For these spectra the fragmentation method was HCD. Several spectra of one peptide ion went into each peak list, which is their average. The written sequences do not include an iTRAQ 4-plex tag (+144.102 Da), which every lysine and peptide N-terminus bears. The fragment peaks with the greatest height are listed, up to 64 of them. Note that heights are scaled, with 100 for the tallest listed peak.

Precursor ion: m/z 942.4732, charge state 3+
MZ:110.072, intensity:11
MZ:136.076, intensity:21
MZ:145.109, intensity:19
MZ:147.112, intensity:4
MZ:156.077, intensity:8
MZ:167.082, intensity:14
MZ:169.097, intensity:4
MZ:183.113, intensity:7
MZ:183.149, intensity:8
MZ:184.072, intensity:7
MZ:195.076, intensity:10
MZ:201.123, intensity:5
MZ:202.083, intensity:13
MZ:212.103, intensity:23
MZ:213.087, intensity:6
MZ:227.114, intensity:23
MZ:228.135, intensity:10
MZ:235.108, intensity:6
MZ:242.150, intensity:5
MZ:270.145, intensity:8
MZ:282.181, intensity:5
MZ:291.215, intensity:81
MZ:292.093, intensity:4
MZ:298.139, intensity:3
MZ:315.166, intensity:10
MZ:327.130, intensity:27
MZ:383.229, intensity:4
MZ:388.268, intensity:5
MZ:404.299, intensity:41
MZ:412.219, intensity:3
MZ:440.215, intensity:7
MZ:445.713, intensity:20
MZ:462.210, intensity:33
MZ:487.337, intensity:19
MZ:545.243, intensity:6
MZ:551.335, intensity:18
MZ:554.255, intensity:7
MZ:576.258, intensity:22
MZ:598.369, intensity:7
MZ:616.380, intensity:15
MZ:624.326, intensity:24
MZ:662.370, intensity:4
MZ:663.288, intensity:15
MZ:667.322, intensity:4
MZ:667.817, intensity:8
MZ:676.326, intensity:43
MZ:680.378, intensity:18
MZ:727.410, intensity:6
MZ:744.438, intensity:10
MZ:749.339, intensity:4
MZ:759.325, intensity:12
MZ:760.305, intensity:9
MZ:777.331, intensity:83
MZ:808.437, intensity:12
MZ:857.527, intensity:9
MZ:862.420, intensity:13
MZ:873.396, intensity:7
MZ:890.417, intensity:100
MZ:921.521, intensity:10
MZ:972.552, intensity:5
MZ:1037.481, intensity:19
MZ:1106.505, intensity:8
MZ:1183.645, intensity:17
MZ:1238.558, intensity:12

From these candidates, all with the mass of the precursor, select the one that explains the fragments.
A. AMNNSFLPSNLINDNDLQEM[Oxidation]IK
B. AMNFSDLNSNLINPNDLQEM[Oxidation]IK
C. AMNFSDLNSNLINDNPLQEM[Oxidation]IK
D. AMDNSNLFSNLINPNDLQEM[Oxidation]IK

AMDNSNLFSNLINPNDLQEM[Oxidation]IK, labeled D.

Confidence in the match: very high, 99%
What each peak is: 890.417 = b7, 777.331 = b6, 291.215 = y1, 404.299 = y2, 462.210 = b3, 327.130 = int PND, 624.326 = y9++, 212.103 = int NP, 576.258 = b4, 487.337 = y3-CH4SO, 145.109 = intact tag, 1037.481 = b8, 680.378 = y4, 551.335 = y3, 1183.645 = y9-CH4SO, 616.380 = y4-CH4SO, 663.288 = b5, 202.083 = int NS, 862.420 = a7, 1238.558 = b10, 759.325 = b6-H2O, 808.437 = y5, 315.166 = int SNL, 228.135 = int NL, 744.438 = y5-CH4SO, 921.521 = y6, 857.527 = y6-CH4SO, 760.305 = b6-NH3, 1106.505 = b9-H2O, 184.072 = int NS-H2O, 873.396 = b7-NH3, 440.215 = int PNDL, 235.108 = int FS, 972.552 = y7-CH4SO, 242.150 = int LQ, 749.339 = a6, 662.370 = y4-H2O